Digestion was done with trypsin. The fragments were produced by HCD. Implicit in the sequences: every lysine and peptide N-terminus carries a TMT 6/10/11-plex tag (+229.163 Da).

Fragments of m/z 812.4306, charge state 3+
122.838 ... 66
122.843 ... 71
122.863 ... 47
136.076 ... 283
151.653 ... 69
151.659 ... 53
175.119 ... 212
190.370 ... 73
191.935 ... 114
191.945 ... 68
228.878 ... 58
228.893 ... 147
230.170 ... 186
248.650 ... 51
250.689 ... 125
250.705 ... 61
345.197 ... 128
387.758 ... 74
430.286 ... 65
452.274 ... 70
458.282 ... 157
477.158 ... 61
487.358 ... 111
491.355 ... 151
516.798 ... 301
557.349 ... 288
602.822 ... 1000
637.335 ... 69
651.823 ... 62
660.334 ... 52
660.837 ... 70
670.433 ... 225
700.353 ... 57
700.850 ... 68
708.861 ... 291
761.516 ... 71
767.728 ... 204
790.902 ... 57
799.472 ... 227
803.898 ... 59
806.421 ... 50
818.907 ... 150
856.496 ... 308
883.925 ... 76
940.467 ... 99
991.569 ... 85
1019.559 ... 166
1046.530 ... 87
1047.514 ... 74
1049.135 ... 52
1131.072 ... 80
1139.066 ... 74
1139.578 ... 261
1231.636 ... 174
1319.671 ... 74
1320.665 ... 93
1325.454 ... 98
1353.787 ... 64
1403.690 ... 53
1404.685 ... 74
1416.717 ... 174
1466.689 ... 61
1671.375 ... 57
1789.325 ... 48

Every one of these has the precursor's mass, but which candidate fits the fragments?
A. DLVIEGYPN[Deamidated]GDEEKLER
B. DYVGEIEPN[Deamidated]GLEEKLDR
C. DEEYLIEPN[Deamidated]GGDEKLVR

A = DLVIEGYPN[Deamidated]GDEEKLER. Matched b and y fragment ions: 20 for A, 3 for B and 3 for C.

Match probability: 98%
Fragment matches: 175.119 = y1+, 387.758 = y4++, 452.274 = y5++, 516.798 = y6++, 602.822 = y8++, 1319.671 = y9+, 660.334 = y9++, 1416.717 = y10+, 708.861 = y10++, 818.907 = y12++, 345.197 = b1+, 458.282 = b2+, 557.349 = b3+, 670.433 = b4+, 799.472 = b5+, 856.496 = b6+, 1019.559 = b7+, 1231.636 = b9+, 1403.690 = b11+, 1131.072 = b16++, 651.823 = y9-NH3++, 700.353 = y10-NH3++, 430.286 = a2+, 991.569 = a7+, 806.421 = precursor-H2O+++, 136.076 = Y immonium, 230.170 = tag ion, 660.837 = y9++ iso1, 700.850 = y10-NH3++ iso1, 1320.665 = y9+ iso1, 1404.685 = b11+ iso1